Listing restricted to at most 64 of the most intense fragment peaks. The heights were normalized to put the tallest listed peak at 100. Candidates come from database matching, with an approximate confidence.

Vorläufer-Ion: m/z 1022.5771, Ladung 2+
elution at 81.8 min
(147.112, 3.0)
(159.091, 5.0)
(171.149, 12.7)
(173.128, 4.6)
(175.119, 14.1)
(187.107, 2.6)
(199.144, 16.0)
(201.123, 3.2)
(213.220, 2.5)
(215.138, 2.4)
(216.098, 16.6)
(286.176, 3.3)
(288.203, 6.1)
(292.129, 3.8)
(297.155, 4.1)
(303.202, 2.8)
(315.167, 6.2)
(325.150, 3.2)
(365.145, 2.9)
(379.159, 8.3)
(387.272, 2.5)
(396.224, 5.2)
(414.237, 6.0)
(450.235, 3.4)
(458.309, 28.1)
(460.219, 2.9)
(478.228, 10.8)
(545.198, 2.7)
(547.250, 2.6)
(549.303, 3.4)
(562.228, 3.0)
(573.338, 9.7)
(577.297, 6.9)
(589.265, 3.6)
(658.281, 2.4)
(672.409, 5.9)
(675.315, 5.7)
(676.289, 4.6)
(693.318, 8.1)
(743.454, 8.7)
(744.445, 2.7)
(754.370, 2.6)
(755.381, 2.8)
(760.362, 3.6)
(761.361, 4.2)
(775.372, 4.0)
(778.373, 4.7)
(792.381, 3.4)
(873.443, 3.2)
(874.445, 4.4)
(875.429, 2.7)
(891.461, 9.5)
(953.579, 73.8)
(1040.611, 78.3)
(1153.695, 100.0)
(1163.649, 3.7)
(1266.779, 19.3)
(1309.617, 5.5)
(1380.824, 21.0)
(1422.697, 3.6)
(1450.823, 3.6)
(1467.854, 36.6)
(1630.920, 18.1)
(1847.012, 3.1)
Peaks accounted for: 175.119 y1 +R, 288.203 y2 +L, 387.272 y3 +V, 458.309 y4 +A, 573.338 y5 +D, 672.409 y6 +V, 953.579 y9 +PIA, 1040.611 y10 +S, 1153.695 y11 +L, 1266.779 y12 +I, 1380.824 y13 +N, 1467.854 y14 +S, 1630.920 y15 +Y, 199.144 b2 +VV, 286.176 b3 +S, 414.237 b4 +Q, 577.297 b5 +Y, 778.373 b7 +SN, 891.461 b8 +I, 1450.823 y14-NH3, 396.224 b4-H2O, 760.362 b7-H2O, 873.443 b8-H2O, 171.149 a2, 549.303 a5, 173.128 internal LS-CO, 187.107 internal VS, 201.123 internal LS, 216.098 internal SQ, 292.129 internal QY, 297.155 internal VSQ-H2O, 315.167 internal VSQ, 365.145 internal YSN, 379.159 internal SQY, 478.228 internal VSQY
Rank 1: VVSQYSNILSPIAVDAVLR, confident, 99%
Error: +1.6 ppm; Explained intensity: 84%; Bond coverage: 15 of 18; Protein match: T-complex protein 1 subunit delta (DPMN_101754, A0A9D4LKH8); Residues: 271-289; Organism: Dreissena polymorpha

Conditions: Organism(s): Dreissena polymorpha. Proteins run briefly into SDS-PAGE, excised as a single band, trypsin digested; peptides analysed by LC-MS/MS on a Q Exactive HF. Protease used: trypsin.